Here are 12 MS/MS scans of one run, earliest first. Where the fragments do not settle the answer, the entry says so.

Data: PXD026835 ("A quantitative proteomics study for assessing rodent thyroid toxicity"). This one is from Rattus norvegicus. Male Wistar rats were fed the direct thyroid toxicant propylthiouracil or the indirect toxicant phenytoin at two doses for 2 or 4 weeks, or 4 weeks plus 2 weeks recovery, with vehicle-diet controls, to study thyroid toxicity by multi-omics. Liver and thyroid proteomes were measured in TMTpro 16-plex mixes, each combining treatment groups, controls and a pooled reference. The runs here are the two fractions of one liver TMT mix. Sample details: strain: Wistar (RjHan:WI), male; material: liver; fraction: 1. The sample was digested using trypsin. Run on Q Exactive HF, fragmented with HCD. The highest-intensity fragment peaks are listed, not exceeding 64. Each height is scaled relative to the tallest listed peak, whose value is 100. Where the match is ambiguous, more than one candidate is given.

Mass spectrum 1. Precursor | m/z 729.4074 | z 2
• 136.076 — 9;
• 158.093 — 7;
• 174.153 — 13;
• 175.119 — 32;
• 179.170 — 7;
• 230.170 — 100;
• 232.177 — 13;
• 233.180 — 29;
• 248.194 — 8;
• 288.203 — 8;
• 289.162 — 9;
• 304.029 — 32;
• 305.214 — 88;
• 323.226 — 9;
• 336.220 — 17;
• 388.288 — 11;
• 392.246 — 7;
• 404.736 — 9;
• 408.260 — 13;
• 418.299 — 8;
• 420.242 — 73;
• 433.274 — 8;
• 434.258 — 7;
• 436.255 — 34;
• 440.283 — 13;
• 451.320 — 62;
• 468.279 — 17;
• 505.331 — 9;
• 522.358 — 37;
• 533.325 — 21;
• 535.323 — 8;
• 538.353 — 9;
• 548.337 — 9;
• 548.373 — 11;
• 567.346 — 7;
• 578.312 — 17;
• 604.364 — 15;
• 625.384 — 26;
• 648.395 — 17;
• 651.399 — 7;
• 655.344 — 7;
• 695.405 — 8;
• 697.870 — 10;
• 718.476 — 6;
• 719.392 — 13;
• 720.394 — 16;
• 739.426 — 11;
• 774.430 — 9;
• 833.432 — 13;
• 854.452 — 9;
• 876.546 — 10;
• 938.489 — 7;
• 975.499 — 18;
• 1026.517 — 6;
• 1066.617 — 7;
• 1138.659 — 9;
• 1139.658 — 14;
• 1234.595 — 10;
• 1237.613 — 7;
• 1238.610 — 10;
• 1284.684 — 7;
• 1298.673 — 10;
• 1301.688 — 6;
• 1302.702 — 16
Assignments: 305.214 whole tag | 392.246 a1 | 420.242 b1 | 451.320 y1 | 505.331 a2 | 533.325 b2 | 538.353 y2 | 604.364 b3 | 625.384 y3 | 719.392 b4 | 739.426 y4 | 833.432 b5 | 854.452 y5
Best candidate: [+304.2071]-DLAN[+0.9840]NSSK[+304.2071]
Confidence: 98%
Formula: C49[13C]14H106N12[15N]4O22
Calculated mass: 1456.8019 Da
Share of listed intensity explained: 33%
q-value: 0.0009
Organism: Rattus norvegicus

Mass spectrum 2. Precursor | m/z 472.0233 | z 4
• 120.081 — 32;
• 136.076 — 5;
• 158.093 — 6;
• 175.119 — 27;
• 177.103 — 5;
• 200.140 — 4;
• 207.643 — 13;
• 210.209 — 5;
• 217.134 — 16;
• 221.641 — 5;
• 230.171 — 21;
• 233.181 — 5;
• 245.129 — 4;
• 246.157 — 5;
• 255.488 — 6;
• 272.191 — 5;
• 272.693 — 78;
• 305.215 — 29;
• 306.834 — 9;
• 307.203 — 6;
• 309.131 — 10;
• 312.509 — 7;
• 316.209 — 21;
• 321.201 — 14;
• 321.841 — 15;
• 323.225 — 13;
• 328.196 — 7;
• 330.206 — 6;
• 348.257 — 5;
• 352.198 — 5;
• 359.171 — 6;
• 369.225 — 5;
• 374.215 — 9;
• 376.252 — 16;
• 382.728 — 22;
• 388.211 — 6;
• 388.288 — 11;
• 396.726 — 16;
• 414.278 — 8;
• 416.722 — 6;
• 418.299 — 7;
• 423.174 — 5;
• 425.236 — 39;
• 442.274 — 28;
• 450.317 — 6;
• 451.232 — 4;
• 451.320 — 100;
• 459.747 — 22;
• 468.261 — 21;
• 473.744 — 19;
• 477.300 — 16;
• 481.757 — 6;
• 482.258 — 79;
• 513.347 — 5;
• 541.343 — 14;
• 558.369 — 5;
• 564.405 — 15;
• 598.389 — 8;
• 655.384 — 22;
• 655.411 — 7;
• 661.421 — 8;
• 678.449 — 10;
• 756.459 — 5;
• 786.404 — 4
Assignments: 120.081 Imm-F | 217.134 int PF-CO | 221.641 b1++ | 245.129 int PF | 305.215 whole tag | 309.131 int NHG | 321.841 b6+++ | 328.196 b3++ | 359.171 int NPF | 388.211 b4-NH3++ | 396.726 b4++ | 414.278 a1 | 416.722 b5-NH3++ | 423.174 int NHGN | 425.236 b5++ | 442.274 b1 | 451.320 y1 | 473.744 b6-NH3++ | 482.258 b6++ | 513.347 a2 | 541.343 b2 | 564.405 y2 | 655.384 b3 | 661.421 y3-NH3 | 678.449 y3
Best candidate: [+304.2071]-HVNHGNPFNLK[+304.2071]
Confidence: 99%
Formula: C73[13C]14H135N21[15N]4O21
Calculated mass: 1884.0615 Da
Share of listed intensity explained: 53%
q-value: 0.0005
Organism: Rattus norvegicus

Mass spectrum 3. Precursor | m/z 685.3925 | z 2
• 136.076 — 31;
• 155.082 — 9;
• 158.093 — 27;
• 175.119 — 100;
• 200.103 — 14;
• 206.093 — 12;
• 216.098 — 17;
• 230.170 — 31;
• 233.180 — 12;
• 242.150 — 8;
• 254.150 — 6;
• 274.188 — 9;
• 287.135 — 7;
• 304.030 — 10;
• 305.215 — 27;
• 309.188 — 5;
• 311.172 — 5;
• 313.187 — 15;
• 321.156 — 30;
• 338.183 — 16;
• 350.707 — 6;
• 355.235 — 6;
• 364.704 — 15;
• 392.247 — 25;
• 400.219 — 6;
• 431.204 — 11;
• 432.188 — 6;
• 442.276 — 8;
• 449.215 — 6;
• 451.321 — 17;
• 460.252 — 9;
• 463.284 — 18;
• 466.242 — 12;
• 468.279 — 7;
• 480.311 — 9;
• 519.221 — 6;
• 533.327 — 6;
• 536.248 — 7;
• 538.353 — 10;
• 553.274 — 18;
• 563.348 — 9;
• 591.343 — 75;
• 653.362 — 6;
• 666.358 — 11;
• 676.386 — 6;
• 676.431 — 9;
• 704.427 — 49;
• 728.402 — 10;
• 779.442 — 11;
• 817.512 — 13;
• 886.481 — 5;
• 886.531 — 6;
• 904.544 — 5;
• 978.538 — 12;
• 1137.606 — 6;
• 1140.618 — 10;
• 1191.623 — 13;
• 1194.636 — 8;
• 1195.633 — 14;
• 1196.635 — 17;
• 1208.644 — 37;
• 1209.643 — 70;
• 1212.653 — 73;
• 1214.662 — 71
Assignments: 136.076 Imm-Y | 158.093 y1-NH3 | 175.119 y1 | 200.103 int AQ | 216.098 int SQ | 242.150 int QL | 305.215 whole tag | 313.187 int AQL | 321.156 y2-NH3 | 338.183 y2 | 355.235 int QLL | 392.247 b1 | 449.215 y3-NH3 | 463.284 b2 | 466.242 y3 | 536.248 y4-NH3 | 553.274 y4 | 563.348 a3 | 591.343 b3 | 666.358 y5 | 676.386 parent-H2O++ | 676.431 a4 | 704.427 b4 | 779.442 y6 | 817.512 b5 | 886.531 b6-H2O | 904.544 b6 | 978.538 y8
Best candidate: [+304.2071]-SAQLLSQYR
Confidence: 99%
Formula: C54[13C]7H101N15[15N]2O18
Calculated mass: 1368.7686 Da
Share of listed intensity explained: 51%
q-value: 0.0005
Organism: Rattus norvegicus

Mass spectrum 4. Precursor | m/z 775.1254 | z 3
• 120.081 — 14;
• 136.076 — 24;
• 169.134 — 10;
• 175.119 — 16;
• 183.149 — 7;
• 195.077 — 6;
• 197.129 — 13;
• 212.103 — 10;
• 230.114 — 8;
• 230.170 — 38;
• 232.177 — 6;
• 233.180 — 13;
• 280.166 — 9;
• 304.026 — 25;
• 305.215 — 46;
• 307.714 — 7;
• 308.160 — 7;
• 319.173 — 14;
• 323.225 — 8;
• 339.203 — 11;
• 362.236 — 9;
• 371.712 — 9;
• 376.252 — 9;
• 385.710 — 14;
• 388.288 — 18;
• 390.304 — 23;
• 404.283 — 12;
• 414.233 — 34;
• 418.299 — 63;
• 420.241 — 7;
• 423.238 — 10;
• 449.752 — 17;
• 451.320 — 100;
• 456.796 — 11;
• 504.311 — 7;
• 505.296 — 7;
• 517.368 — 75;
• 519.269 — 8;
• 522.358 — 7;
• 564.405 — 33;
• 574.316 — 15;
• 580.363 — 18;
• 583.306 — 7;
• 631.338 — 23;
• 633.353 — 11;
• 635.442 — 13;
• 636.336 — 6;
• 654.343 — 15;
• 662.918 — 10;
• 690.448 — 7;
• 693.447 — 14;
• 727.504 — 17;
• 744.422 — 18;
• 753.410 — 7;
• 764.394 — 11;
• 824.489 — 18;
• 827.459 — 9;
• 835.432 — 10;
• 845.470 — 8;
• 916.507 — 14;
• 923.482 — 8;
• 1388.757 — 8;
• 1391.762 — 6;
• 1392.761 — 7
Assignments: 305.215 whole tag | 339.203 int PLQ | 390.304 a1 | 418.299 b1 | 451.320 y1 | 517.368 b2 | 580.363 y2 | 693.447 y3 | 727.504 b4 | 824.489 y4
Best candidate: [+304.2071]-IVPLQGAQM[+15.9949]LQMLEK[+304.2071]
Confidence: 85%
Formula: C91[13C]14H181N21[15N]4O28S2
Calculated mass: 2322.3300 Da
Share of listed intensity explained: 37%
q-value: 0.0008
Organism: Rattus norvegicus

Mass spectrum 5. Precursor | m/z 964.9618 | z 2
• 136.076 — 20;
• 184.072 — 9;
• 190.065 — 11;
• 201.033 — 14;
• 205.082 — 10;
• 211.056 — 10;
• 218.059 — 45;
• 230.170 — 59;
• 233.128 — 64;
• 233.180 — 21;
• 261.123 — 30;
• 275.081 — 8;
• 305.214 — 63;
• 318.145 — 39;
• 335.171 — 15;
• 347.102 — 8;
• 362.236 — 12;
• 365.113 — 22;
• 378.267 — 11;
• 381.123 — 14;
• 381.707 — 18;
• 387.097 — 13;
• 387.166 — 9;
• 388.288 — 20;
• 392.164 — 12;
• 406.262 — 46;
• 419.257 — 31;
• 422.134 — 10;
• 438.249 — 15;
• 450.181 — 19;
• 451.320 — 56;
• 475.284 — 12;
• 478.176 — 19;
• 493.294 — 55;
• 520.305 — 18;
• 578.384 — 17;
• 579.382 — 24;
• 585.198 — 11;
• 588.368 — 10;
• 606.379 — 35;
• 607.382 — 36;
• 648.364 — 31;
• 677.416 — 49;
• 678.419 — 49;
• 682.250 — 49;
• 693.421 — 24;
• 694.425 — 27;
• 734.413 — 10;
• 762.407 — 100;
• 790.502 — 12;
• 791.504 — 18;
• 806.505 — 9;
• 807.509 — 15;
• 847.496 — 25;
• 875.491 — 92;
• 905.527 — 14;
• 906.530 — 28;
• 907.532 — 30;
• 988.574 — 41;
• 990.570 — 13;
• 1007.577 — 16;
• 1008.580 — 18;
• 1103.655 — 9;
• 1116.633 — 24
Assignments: 136.076 Imm-Y | 205.082 y2 | 275.081 int GC[+57.0215]G | 305.214 whole tag | 318.145 int PYG | 347.102 y3-H2O | 365.113 y3 | 381.123 int YGC[+57.0215] | 392.164 int MPY | 419.257 b1 | 422.134 y4 | 478.176 int PYGC[+57.0215] | 520.305 b2 | 585.198 y5 | 648.364 b3 | 682.250 y6 | 734.413 a4 | 762.407 b4 | 847.496 a5 | 875.491 b5 | 988.574 b6 | 1116.633 b7
Best candidate: [+304.2071]-NTQNLIQMPYGC[+57.0215]GE
Confidence: 90%
Other candidates: [+304.2071]-NTQNLLQMPYGC[+57.0215]GE, probability 5%
Formula: C75[13C]7H130N20[15N]2O27S2
Calculated mass: 1927.9093 Da
Share of listed intensity explained: 39%
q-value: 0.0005

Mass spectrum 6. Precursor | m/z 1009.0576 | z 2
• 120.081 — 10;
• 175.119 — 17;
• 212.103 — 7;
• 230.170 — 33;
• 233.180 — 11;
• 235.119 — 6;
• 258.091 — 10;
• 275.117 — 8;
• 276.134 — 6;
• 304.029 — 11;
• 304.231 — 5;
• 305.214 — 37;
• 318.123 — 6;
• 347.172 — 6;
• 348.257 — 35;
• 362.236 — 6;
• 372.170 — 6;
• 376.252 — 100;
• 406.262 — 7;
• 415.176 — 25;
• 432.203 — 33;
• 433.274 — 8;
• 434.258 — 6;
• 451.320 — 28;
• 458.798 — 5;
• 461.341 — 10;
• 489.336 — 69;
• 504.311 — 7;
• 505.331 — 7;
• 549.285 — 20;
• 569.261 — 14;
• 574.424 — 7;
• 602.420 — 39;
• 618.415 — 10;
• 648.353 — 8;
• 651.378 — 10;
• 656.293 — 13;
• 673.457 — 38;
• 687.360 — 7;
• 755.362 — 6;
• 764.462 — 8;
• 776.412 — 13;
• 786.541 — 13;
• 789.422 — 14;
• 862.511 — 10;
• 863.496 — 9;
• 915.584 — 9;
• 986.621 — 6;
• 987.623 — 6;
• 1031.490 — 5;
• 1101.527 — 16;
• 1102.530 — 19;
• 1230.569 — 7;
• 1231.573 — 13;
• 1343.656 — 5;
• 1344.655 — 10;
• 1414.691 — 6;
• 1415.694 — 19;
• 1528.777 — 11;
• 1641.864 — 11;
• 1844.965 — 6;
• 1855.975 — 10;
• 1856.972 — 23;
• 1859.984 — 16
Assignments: 120.081 Imm-F | 175.119 y1 | 235.119 int HP | 258.091 int PC[+57.0215] | 276.134 int FQ | 305.214 whole tag | 318.123 y2-NH3 | 347.172 int AFQ | 348.257 a1 | 376.252 b1 | 415.176 y3-NH3 | 432.203 y3 | 461.341 a2 | 489.336 b2 | 569.261 y4 | 574.424 a3 | 602.420 b3 | 656.293 y5 | 673.457 b4 | 755.362 y6 | 786.541 b5 | 915.584 b6 | 986.621 b7 | 987.623 b7 iso1 | 1101.527 y9 | 1102.530 y9 iso1 | 1230.569 y10 | 1231.573 y10 iso1 | 1343.656 y11 | 1344.655 y11 iso1 | 1414.691 y12 | 1415.694 y12 iso1
Best candidate: [+304.2071]-ALLALEAFQVSHPC[+57.0215]R via the M+1 peak
Confidence: 99%
Formula: C84[13C]7H147N23[15N]2O24S
Calculated mass: 2015.0947 Da
Share of listed intensity explained: 64%
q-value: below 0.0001
Organism: Rattus norvegicus

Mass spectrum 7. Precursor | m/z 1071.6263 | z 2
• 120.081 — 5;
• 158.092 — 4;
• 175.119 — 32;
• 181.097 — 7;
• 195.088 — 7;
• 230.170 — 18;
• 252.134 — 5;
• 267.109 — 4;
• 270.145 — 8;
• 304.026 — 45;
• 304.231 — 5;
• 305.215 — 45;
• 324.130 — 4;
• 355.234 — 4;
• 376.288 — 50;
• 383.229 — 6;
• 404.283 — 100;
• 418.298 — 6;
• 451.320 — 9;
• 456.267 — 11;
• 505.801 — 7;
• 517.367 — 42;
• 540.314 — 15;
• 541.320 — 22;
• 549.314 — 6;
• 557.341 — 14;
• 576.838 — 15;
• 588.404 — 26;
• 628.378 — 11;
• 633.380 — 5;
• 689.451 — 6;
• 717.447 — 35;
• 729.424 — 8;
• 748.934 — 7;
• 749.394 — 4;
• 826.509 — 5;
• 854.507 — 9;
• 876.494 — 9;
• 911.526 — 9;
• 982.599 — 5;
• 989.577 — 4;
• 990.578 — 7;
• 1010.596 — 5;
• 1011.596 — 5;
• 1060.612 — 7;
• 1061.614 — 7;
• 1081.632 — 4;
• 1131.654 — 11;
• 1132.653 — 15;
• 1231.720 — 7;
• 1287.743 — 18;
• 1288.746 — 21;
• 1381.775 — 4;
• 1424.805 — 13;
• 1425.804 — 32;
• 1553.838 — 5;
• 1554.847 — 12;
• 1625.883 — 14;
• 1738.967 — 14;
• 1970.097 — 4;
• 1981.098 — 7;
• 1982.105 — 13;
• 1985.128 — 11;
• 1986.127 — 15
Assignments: 120.081 Imm-F | 158.092 y1-NH3 | 175.119 y1 | 195.088 int HG | 252.134 int TAP-H2O | 267.109 int EH | 270.145 int TAP | 305.215 whole tag | 324.130 int EHG | 355.234 int VAAL | 376.288 a1 | 383.229 int PTAI | 404.283 b1 | 517.367 b2 | 540.314 y5-NH3 | 541.320 y5-NH3 iso1 | 557.341 y5 | 576.838 b9++ | 588.404 b3 | 628.378 y6 | 633.380 b10++ | 689.451 a4 | 717.447 b4 | 729.424 y7 | 826.509 a5 | 854.507 b5 | 876.494 y8 | 911.526 b6 | 982.599 a7 | 989.577 y9 | 990.578 y9 iso1 | 1010.596 b7 | 1011.596 b7 iso1 | 1060.612 y10 | 1061.614 y10 iso1 | 1081.632 b8 | 1131.654 y11 | 1132.653 y11 iso1 | 1287.743 y13 | 1288.746 y13 iso1 | 1424.805 y14 | 1425.804 y14 iso1 | 1553.838 y15 | 1554.847 y15 iso1
Best candidate: [+304.2071]-VLAEHGVAALFTAPTAIR via the M+1 peak
Confidence: 99%
Formula: C92[13C]7H162N24[15N]2O26
Calculated mass: 2140.2329 Da
Share of listed intensity explained: 76%
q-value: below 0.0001
Organism: Rattus norvegicus

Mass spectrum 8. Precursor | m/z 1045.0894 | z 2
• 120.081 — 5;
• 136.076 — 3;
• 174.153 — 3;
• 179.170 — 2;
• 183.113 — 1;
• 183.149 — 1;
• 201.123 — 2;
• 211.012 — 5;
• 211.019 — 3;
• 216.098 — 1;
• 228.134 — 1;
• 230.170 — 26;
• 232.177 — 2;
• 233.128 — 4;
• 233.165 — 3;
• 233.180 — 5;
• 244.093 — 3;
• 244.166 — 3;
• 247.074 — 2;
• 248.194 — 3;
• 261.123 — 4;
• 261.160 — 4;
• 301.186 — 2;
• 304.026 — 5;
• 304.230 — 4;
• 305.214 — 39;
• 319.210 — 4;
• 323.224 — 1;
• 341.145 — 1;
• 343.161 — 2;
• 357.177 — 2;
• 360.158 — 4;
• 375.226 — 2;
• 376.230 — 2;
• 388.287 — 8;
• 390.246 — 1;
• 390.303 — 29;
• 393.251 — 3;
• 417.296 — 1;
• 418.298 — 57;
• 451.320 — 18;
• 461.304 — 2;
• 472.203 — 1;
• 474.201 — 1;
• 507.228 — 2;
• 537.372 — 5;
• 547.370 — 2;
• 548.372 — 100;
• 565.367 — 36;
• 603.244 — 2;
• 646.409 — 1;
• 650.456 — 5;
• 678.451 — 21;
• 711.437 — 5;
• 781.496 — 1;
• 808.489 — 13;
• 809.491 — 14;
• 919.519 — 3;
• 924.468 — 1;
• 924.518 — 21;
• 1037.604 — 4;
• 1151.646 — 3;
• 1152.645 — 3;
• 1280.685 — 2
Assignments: 120.081 Imm-F | 136.076 Imm-Y | 216.098 int NE-CO | 228.134 int LN | 233.128 int PY-CO | 233.165 int FL-CO | 244.093 int NE | 247.074 int MD | 261.123 int PY | 261.160 int FL | 305.214 whole tag | 341.145 int NEP | 343.161 int DLN | 357.177 int LNE | 360.158 int LMD | 390.303 a1 | 418.298 b1 | 451.320 y1 | 472.203 int DLNE | 474.201 int MDLN | 507.228 int FLMD | 537.372 a2 | 548.372 y2 | 565.367 b2 | 650.456 a3 | 678.451 b3 | 711.437 y3 | 781.496 a4 | 808.489 y4 | 809.491 b4 | 919.519 y5-H2O | 924.518 b5 | 1037.604 b6 | 1151.646 b7 | 1152.645 b7 iso1 | 1280.685 b8
Best candidate: [+304.2071]-IFLMDLNEPYPK[+304.2071] via the M+1 peak
Confidence: 99%
Formula: C86[13C]14H156N16[15N]4O25S
Calculated mass: 2087.1622 Da
Share of listed intensity explained: 81%
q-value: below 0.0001
Organism: Rattus norvegicus

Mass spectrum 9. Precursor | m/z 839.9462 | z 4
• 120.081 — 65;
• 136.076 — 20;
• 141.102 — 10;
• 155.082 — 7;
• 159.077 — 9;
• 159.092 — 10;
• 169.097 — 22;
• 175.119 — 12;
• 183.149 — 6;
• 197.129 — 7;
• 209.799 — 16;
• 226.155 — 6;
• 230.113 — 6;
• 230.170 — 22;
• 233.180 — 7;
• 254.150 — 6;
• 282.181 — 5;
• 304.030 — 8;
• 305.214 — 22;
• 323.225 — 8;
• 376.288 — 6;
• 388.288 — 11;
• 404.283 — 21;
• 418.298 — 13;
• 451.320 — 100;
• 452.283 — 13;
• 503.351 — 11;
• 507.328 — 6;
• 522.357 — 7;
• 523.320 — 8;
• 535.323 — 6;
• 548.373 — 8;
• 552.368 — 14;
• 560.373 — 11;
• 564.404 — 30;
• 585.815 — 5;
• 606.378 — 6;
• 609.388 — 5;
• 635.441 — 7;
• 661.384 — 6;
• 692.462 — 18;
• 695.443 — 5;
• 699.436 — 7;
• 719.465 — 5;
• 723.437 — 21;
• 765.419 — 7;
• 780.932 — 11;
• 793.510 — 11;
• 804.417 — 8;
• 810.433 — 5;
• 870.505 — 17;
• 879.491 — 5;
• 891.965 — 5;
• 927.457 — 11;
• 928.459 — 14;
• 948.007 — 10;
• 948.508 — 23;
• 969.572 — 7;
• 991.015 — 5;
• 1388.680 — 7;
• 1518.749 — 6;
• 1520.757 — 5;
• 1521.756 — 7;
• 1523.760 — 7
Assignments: 120.081 Imm-F | 305.214 whole tag | 418.298 b1 | 451.320 y1 | 552.368 y2 | 585.815 b8++ | 606.378 b3 | 699.436 y3 | 719.465 b4 | 804.417 b12++ | 879.491 b5
Best candidate: [+304.2071]-LSTIC[+57.0215]PGHVHSNIFQN[+0.9840]FITGEFTK[+304.2071]
Confidence: 65%
Other candidates: [+304.2071]-LSTIC[+57.0215]PGHVHSNIFQ[+0.9840]NFITGEFTK[+304.2071], probability 15%; [+304.2071]-LSTIC[+57.0215]PGHVHSN[+0.9840]IFQNFITGEFTK[+304.2071], probability 5%
Organism: Rattus norvegicus

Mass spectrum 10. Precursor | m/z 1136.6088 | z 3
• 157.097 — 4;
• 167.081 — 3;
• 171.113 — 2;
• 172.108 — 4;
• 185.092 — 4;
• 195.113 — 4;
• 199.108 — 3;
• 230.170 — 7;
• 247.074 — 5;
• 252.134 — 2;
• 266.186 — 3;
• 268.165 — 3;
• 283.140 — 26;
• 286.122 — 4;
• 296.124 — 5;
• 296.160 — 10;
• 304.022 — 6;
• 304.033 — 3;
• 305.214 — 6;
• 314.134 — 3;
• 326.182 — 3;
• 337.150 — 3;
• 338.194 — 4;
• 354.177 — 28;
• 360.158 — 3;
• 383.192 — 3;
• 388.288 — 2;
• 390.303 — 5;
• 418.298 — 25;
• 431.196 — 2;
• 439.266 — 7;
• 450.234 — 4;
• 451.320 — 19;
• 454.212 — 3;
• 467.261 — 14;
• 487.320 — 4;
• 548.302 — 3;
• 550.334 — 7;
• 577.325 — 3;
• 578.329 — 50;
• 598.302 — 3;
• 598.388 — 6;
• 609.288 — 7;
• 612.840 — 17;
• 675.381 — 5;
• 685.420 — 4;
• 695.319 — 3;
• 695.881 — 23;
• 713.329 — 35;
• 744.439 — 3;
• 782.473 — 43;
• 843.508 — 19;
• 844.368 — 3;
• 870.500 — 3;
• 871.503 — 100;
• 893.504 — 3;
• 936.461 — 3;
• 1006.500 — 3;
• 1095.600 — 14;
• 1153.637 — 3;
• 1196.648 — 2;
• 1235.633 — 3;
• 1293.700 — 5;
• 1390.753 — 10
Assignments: 157.097 int SP-CO | 167.081 int SP-H2O | 171.113 int PT-CO | 185.092 int SP | 195.113 int PP | 199.108 int PT | 247.074 int DM | 283.140 int PGQ | 296.124 int PSE-H2O | 296.160 int PPT | 305.214 whole tag | 314.134 int PSE | 354.177 int PGQA | 383.192 int SPPT | 390.303 a1 | 418.298 b1 | 451.320 y1 | 454.212 int C[+57.0215]PPV | 467.261 int PGQAL | 548.302 y7++ | 550.334 a2 | 578.329 b2 | 598.388 y2 | 609.288 int PPTPSE | 675.381 b3 | 685.420 y3 | 695.881 y10++ | 782.473 y4 | 843.508 a5 | 871.503 b5 | 893.504 y5-H2O | 1095.600 y7 | 1153.637 b8 | 1196.648 y8 | 1293.700 y9 | 1390.753 y10
Best candidate: [+304.2071]-LC[+57.0215]PPVPGQALM[+15.9949]DMVVSPPTPSEPSFK[+304.2071] via the M+2 peak
Confidence: 45%
Other candidates: [+304.2071]-LC[+57.0215]PPVPGQALMDM[+15.9949]VVSPPTPSEPSFK[+304.2071] via the M+2 peak, probability 45%
Organism: Rattus norvegicus

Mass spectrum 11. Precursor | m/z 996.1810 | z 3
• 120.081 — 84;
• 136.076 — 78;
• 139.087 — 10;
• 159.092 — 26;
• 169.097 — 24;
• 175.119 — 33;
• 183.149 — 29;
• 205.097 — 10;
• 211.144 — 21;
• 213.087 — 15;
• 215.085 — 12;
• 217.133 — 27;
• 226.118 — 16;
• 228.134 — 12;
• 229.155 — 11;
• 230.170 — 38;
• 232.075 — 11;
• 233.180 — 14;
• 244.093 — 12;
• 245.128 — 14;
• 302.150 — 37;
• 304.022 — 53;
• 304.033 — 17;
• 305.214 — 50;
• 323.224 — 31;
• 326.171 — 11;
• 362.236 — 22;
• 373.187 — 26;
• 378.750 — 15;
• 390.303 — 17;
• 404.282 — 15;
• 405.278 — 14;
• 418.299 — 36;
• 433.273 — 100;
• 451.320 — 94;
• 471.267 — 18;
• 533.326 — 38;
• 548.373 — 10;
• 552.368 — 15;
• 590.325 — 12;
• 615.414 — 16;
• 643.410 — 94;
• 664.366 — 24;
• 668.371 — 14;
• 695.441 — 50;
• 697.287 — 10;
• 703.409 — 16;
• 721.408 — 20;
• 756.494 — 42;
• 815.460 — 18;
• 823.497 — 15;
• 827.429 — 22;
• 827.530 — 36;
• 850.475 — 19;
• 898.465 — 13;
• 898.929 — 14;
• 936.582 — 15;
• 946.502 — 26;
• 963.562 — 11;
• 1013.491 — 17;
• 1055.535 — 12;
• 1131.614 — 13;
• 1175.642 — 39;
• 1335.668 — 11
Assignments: 120.081 Imm-F | 136.076 Imm-Y | 226.118 int GAP | 244.093 int ADG | 305.214 whole tag | 373.187 int GAPF | 390.303 a1 | 418.299 b1 | 451.320 y1 | 533.326 b2 | 664.366 b3 | 695.441 y3 | 823.497 y5 | 827.429 b4 | 898.465 b5 | 936.582 y6 | 1013.491 b6
Best candidate: [+304.2071]-IDMYADGTQDLMMM[+15.9949]IIGAPFK[+304.2071] via the M+1 peak
Confidence: 45%
Other candidates: [+304.2071]-IDMYADGTQDLMM[+15.9949]MIIGAPFK[+304.2071] via the M+1 peak, probability 30%; [+304.2071]-IDMYADGTQDLM[+15.9949]MMIIGAPFK[+304.2071] via the M+1 peak, probability 20%
Further peaks fit a co-eluting peptide: [+304.2071]-GAPLLAC[+57.0215]GSPFGAFC[+57.0215]PDIFLNTLSR (3+, m/z 995.85): 175.119 y1 | 433.273 b2 | 590.325 y5 | 643.410 b4 | 703.409 y6 | 756.494 b5 | 827.530 b6 | 850.475 y7 | 963.562 y8 | 1131.614 b9 | 1175.642 y10 | 1335.668 y11

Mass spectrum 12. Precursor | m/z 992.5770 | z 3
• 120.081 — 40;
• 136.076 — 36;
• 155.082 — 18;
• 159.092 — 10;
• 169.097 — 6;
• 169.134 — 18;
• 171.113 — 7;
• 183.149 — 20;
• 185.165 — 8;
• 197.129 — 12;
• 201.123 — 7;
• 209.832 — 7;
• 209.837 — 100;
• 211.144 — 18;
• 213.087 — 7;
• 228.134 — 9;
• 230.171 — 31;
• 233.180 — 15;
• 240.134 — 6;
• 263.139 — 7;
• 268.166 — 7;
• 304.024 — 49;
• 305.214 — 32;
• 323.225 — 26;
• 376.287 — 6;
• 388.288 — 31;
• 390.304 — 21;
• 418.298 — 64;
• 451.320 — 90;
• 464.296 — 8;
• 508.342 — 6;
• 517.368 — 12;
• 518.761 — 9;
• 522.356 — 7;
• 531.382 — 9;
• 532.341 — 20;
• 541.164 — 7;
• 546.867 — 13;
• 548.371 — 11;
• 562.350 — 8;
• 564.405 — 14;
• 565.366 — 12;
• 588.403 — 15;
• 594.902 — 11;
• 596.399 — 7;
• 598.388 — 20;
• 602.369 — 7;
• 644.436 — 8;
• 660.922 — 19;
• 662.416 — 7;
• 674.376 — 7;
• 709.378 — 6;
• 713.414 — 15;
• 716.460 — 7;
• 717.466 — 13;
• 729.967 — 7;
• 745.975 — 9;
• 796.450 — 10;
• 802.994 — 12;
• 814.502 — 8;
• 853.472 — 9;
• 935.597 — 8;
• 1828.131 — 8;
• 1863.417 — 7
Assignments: 120.081 Imm-F | 305.214 whole tag | 390.304 a1 | 418.298 b1 | 451.320 y1 | 546.867 b4++ | 596.399 b5++ | 598.388 y2 | 660.922 b6++ | 713.414 y3 | 717.466 b7++ | 745.975 b8++ | 802.994 b9++
Best candidate: [+304.2071]-LK[+304.2071]LEVELGNMQGLVEDFK[+304.2071] via the M+1 peak
Confidence: 98%
Formula: C116[13C]21H227N25[15N]6O38S
Calculated mass: 2973.7031 Da
Share of listed intensity explained: 33%
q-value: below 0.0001
Organism: Rattus norvegicus